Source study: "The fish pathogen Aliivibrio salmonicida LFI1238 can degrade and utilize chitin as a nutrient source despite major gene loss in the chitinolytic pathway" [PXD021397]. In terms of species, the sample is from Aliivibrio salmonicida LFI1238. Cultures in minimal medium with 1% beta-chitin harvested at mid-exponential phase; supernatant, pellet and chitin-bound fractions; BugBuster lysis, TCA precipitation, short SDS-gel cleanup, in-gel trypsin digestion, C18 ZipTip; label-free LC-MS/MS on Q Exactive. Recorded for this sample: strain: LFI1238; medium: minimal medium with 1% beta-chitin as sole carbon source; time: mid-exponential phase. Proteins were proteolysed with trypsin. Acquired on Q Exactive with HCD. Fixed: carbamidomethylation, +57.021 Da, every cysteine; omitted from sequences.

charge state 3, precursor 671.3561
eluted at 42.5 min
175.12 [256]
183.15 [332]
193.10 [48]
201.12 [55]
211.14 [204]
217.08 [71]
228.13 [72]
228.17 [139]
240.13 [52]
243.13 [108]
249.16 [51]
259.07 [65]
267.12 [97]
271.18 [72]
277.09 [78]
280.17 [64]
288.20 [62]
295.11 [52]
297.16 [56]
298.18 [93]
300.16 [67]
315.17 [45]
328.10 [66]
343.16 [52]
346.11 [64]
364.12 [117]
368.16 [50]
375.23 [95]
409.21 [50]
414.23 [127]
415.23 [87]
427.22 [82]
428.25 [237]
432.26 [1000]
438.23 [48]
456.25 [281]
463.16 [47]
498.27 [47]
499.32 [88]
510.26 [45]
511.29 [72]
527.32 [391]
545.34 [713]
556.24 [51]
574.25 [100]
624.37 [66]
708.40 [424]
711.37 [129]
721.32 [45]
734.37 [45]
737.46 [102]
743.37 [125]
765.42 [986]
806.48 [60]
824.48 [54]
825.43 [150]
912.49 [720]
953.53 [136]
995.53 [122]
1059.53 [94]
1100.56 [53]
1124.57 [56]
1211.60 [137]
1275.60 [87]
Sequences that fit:
* VKADIPLSEM[+15.9949]FGYIGSLR 99%
PTMs: oxidation on M10 | Calculated mass: 2011.0448 Da | Mass error: +0.8 ppm | Matched intensity: 83% | Cleavages seen: 15 of 17 | Organism: Aliivibrio salmonicida | Order taken from the database: V1-K2, A3-D4
Labelled peaks: y4 at 432.26, y7 at 765.42, y8 at 912.49, y5 at 545.34, y6 at 708.40, b5 at 527.32, y1 at 175.12, internal-KADI at 428.25, b2-NH3 at 211.14, b2 at 228.17, y11-CH4SO at 1211.60, b9 at 953.53, y13-CH4SO++ at 711.37, b4 at 414.23, y13++ at 743.37, y9-CH4SO at 995.53, internal-SEM[+15.9949] at 364.12, b7 at 737.46, internal-PLSEM[+15.9949] at 574.25, internal-M[+15.9949]F-CO at 267.12, y3 at 375.23, y9 at 1059.53, internal-PLS at 298.18, a5 at 499.32, y4-NH3 at 415.23, y11 at 1275.60, internal-PLSE at 427.22, internal-EM[+15.9949] at 277.09, y2-NH3 at 271.18, internal-SE at 217.08, internal-ADI at 300.16, b6 at 624.37, internal-EM[+15.9949]-H2O at 259.07, internal-SEM[+15.9949]-H2O at 346.11, internal-PLS-H2O at 280.17, y2 at 288.20, b8-H2O at 806.48, y10-CH4SO at 1124.57, internal-LS at 201.12, b8 at 824.48, b10 at 1100.56, internal-M[+15.9949]F at 295.11, internal-FGY at 368.16, internal-KAD at 315.17, b13++ at 734.37